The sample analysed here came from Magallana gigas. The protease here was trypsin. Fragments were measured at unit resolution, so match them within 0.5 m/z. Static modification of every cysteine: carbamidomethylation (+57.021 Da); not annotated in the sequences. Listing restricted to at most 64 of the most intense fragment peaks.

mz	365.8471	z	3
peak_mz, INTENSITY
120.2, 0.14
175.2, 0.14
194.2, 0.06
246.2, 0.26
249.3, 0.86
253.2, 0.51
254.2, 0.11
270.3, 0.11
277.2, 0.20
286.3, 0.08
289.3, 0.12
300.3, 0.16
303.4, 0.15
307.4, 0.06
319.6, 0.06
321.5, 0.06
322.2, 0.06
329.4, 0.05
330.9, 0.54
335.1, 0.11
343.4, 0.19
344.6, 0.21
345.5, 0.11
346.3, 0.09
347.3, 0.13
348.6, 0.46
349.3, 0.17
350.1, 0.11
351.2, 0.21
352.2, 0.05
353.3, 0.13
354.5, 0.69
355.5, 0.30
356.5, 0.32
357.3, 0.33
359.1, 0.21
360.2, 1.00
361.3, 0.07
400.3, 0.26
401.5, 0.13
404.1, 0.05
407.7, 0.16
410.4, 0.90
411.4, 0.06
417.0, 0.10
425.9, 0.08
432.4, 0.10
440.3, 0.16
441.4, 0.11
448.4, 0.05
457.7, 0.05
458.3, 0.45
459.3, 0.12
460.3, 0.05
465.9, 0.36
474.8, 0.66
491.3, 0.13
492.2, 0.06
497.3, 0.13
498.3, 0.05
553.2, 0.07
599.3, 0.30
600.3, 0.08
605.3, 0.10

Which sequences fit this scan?
- FEKEAMNAR: 0.99

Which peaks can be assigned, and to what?
120.2 (F immonium) | 175.2 (y1) | 246.2 (y2 or y4^2) | 249.3 (a2) | 277.2 (b2) | 303.4 (b5^2) | 410.4 (y7^2) | 425.9 (b7^2) | 474.8 (y8^2) | 491.3 (y4) | 605.3 (b5)

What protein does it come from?
Integrin beta (A0A8W8M579), residues 1330 to 1338 (other genes whose proteins hold it: 3).

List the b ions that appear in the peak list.
b2, b5 and b7.

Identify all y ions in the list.
y1, y4, y7 and y8.